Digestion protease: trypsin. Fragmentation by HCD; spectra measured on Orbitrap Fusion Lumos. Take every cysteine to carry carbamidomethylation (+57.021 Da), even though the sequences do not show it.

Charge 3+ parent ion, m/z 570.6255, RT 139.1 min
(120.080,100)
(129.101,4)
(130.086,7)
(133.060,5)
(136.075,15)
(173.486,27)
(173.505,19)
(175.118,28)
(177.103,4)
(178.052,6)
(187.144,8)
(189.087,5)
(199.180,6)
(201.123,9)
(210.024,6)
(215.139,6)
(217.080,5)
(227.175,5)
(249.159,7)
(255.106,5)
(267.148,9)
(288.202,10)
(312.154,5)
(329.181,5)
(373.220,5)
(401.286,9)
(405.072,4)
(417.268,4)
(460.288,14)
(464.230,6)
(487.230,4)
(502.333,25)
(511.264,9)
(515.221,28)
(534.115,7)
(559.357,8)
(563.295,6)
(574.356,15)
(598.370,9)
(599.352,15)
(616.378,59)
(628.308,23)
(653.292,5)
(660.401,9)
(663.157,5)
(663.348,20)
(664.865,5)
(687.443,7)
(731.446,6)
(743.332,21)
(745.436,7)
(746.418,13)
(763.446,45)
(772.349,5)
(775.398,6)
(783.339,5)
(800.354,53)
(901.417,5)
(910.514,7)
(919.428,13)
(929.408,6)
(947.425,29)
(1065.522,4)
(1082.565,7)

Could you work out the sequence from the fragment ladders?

Precursor record: m/z 570.6255 | charge 3+ | neutral mass 1708.855 Da.

Stepping through the y ions from the C-terminus, beginning from water plus a proton (19.018):
y1 175.118: +156.100 = R
y2 288.202: +113.084 = L/I
y3 401.286: +113.084 = L/I
y4 502.333: +101.047 = T
y5 616.378: +114.045 = N
y6 763.446: +147.068 = F
y7 910.514: +147.068 = F
y9 1082.565: +172.051 = perhaps D + G (order unknown)
Remaining mass between the last y ion and MH+: 627.30 = a stretch of undetermined residues

Here is the b series, read from the N-terminus and starting from a proton (1.007):
b? 515.221: +514.214 = a stretch of undetermined residues
b? 628.308: +113.087 = L/I
b? 743.332: +115.024 = a gap consistent with D
b? 800.354: +57.022 = G
b? 947.425: +147.071 = F

What the steps support is [514.214 Da]L[115.024 Da]GFFNTLLR; they leave the rest open. L is written for L/I.

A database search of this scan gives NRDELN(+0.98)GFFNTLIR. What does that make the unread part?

514.214 = NRDE (calculated 514.214)
115.024 = N(+0.98) (calculated 115.027)
Total: 1708.853 Da calculated, 1708.855 Da from the precursor.

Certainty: secure, 99%
Fragment matches:
120.080	imm(F)
175.118	y1
187.144	internal TL-CO
199.180	internal LI-CO
215.139	internal TL
227.175	internal LI
288.202	y2
329.181	internal NTL
373.220	y6-H2O++
401.286	y3
502.333	y4
515.221	b4
598.370	y5-H2O
599.352	y5-NH3
616.378	y5
628.308	b5
743.332	b6
745.436	y6-H2O
746.418	y6-NH3
763.446	y6
800.354	b7
910.514	y7
919.428	a8
929.408	b8-H2O
947.425	b8
1082.565	y9